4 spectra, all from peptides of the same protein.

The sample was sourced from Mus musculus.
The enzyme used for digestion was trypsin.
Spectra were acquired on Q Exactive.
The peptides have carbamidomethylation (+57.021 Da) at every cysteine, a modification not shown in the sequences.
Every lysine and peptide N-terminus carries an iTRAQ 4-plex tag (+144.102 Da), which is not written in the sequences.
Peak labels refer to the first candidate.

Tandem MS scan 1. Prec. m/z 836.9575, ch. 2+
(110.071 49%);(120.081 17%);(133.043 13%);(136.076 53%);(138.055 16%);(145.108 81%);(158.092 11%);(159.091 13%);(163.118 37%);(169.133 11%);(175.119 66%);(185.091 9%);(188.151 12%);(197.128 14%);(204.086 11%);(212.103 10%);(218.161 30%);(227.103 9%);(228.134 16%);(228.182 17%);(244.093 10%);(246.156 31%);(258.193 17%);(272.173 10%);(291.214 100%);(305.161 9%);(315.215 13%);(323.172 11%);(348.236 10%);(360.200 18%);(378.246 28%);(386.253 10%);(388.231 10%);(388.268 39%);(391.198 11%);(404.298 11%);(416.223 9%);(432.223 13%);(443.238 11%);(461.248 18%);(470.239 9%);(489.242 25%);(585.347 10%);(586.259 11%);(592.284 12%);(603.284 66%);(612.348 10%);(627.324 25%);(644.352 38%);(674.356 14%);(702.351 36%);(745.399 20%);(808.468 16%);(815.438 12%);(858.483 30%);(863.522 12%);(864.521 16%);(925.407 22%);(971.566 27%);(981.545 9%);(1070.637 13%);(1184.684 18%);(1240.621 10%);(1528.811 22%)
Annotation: 120.081 -> immonium F | 145.108 -> cleaved tag | 158.092 -> y1-NH3 | 175.119 -> y1 | 218.161 -> a1 | 246.156 -> b1 | 305.161 -> y2-NH3 | 323.172 -> int. PGPA | 360.200 -> b2 | 461.248 -> a3 | 470.239 -> int. PGPAF | 489.242 -> b3 | 586.259 -> b4-NH3 | 603.284 -> b4 | 627.324 -> y6-NH3 | 644.352 -> y6 | 674.356 -> a5 | 702.351 -> b5 | 745.399 -> y7 | 815.438 -> b6 | 858.483 -> y8 | 971.566 -> y9 | 1070.637 -> y10 | 1184.684 -> y11
First choice: TNENVILTPGPAFR
Est. probability: 99%

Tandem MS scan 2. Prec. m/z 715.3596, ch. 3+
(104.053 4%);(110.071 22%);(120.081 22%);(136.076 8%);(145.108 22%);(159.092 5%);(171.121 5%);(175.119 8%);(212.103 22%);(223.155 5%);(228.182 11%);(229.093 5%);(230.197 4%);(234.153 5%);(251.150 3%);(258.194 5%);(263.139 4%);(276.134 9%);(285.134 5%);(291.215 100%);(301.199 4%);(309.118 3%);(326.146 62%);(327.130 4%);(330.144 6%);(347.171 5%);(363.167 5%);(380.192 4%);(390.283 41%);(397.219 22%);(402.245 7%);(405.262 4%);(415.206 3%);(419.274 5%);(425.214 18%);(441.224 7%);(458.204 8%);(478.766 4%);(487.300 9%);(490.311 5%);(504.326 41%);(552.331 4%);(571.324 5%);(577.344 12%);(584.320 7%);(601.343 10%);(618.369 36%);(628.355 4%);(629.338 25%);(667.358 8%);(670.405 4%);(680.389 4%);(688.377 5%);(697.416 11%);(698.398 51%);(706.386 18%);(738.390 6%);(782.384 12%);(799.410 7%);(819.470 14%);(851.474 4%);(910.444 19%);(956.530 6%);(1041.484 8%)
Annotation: 104.053 -> immonium M | 110.071 -> immonium H | 120.081 -> immonium F | 145.108 -> cleaved tag | 230.197 -> a1 | 258.194 -> b1 | 291.215 -> y1 | 380.192 -> int. HIE | 402.245 -> y2-NH3 | 405.262 -> b2 | 419.274 -> y2 | 478.766 -> y7^2 | 490.311 -> y3 | 552.331 -> b3 | 577.344 -> y4 | 667.358 -> b4 | 688.377 -> y5-H2O | 706.386 -> y5 | 782.384 -> b5 | 819.470 -> y6 | 910.444 -> b6 | 956.530 -> y7 | 1041.484 -> b7
First choice: IFFDDQMFHIESAQK
Est. probability: 99%

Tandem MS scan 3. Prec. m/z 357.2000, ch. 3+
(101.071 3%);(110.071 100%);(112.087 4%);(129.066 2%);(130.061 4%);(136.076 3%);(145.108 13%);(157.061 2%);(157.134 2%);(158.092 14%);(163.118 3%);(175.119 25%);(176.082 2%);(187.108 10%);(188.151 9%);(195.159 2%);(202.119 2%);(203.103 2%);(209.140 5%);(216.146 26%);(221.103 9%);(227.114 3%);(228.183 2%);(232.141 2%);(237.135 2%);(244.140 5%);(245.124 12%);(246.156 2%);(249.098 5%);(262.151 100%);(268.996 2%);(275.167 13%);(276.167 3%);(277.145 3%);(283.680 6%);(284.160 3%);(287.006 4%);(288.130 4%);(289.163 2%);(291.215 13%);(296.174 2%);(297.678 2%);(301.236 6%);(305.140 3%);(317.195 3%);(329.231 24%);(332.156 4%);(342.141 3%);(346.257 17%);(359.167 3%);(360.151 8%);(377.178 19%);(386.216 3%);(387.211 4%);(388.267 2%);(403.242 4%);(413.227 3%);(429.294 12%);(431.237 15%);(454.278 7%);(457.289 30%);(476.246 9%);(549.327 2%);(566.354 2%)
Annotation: 101.071 -> immonium Q | 110.071 -> immonium H | 112.087 -> immonium R-NH3 | 145.108 -> cleaved tag | 158.092 -> y1-NH3 | 175.119 -> y1 | 188.151 -> a1 | 209.140 -> int. HV-CO | 216.146 -> b1 | 237.135 -> int. HV | 244.140 -> y2-H2O | 245.124 -> y2-NH3 | 262.151 -> y2 | 289.163 -> b4-NH3^2 | 297.678 -> b4^2 | 301.236 -> a2 | 329.231 -> b2 | 359.167 -> y3-H2O | 360.151 -> y3-NH3 | 377.178 -> y3 | 429.294 -> a3 | 457.289 -> b3 | 476.246 -> y4
First choice: ALQHVN(+0.98)SR
Est. probability: 99%

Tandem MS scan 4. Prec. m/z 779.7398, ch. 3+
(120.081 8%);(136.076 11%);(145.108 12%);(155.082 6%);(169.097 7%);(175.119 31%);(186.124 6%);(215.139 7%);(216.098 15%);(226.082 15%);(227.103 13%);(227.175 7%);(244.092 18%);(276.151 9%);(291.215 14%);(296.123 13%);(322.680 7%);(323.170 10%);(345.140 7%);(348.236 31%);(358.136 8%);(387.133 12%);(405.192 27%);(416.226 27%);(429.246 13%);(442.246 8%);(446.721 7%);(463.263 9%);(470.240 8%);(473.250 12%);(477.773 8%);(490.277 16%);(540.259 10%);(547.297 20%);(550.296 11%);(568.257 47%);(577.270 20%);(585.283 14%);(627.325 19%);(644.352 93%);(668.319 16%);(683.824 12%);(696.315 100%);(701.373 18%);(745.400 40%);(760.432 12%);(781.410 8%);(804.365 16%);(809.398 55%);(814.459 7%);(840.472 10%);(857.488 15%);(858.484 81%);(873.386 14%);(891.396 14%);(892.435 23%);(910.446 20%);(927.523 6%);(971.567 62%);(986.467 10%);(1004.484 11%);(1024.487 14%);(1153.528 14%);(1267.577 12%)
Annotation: 120.081 -> immonium F | 136.076 -> immonium Y | 145.108 -> cleaved tag | 155.082 -> int. PG | 169.097 -> int. PA | 175.119 -> y1 | 215.139 -> int. LT | 216.098 -> int. TN | 226.082 -> int. NE-H2O | 227.175 -> int. IL | 244.092 -> int. NE | 276.151 -> b1 | 322.680 -> y6^2 | 323.170 -> int. PGPA | 345.140 -> int. TNE | 358.136 -> int. NEN | 405.192 -> b2 | 470.240 -> int. PGPAF | 473.250 -> y4-NH3 | 477.773 -> y9-NH3^2 | 490.277 -> y4 | 540.259 -> a3 | 547.297 -> y5 | 568.257 -> b3 | 627.325 -> y6-NH3 | 644.352 -> y6 | 668.319 -> a4 | 696.315 -> b4 | 745.400 -> y7 | 809.398 -> b5 | 840.472 -> y8-H2O | 858.484 -> y8 | 892.435 -> b6-H2O | 910.446 -> b6 | 971.567 -> y9 | 1024.487 -> b7 | 1153.528 -> b8 | 1267.577 -> b9
First choice: MEYQLTNENVILTPGPAFR
Est. probability: 99%

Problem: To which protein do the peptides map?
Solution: Cytosolic 5'-nucleotidase 1B (Nt5c1b, Q91YE9).

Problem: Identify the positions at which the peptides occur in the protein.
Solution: MEYQLTNENVILTPGPAFR (297-315), TNENVILTPGPAFR (302-315), ALQHVNSR (319-326), IFFDDQMFHIESAQK (542-556).

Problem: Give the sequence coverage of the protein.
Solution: In residues: 42 of 573, or 7%.